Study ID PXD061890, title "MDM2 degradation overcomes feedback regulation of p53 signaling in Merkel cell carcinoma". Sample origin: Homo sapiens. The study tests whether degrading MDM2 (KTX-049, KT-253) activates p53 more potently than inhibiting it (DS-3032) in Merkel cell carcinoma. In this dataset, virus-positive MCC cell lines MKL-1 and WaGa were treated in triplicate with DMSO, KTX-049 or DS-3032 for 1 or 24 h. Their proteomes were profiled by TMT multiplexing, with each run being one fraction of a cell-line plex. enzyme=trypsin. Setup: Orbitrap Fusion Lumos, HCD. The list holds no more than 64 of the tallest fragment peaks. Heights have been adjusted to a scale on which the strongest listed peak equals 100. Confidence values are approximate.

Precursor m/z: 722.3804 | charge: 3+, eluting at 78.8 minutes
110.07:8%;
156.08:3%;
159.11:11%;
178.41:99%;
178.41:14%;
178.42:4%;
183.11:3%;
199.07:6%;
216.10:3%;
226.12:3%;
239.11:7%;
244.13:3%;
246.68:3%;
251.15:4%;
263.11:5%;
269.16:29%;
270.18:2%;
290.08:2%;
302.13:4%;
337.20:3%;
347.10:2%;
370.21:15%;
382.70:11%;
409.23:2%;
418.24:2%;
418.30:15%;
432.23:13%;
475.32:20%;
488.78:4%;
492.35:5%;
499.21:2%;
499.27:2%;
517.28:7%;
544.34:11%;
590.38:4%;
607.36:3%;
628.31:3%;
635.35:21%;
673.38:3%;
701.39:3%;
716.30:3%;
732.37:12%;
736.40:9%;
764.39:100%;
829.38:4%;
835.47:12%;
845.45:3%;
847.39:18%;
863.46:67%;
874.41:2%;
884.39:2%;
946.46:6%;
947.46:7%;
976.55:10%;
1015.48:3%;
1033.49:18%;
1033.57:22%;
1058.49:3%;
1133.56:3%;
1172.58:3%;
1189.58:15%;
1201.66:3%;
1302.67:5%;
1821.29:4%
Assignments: 110.07 is immonium H; 216.10 is SQ internal; 226.12 is GVS-H2O internal; 239.11 is TH internal; 244.13 is GVS internal; 251.15 is y2-H2O; 269.16 is y2; 270.18 is VLG internal; 290.08 is C(+57.02)E internal; 302.13 is SVD internal; 347.10 is GC(+57.02)E internal; 370.21 is y3; 418.30 is b1; 475.32 is b2; 499.27 is y4-H2O; 517.28 is y4; 607.36 is a3; 628.31 is y5-NH3; 635.35 is b3; 732.37 is y6; 736.40 is a4; 764.39 is b4; 829.38 is y7-H2O; 835.47 is a5; 845.45 is b5-H2O; 847.39 is y7; 863.46 is b5; 946.46 is y8; 947.46 is y8 M+1; 976.55 is b6; 1015.48 is y9-H2O; 1033.49 is y9; 1033.57 is b7; 1189.58 is y11; 1201.66 is b9-H2O; 1302.67 is y12
Interpretation: (+304.21)-LGC(+57.02)EVLGVSVDSQFTHL
Assignment confidence: high
Mods: a TMTpro tag on the N-terminus and carbamidomethylation on C3
Formula: C89[13C]7H154N22[15N]2O30S
Calculated monoisotopic mass: 2164.1159 Da
Precursor mass error: +1.6 ppm
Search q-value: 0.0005
Measured neutral mass: 2164.119 Da
Order not fixed by the main ion series: S12-Q13, H16-L17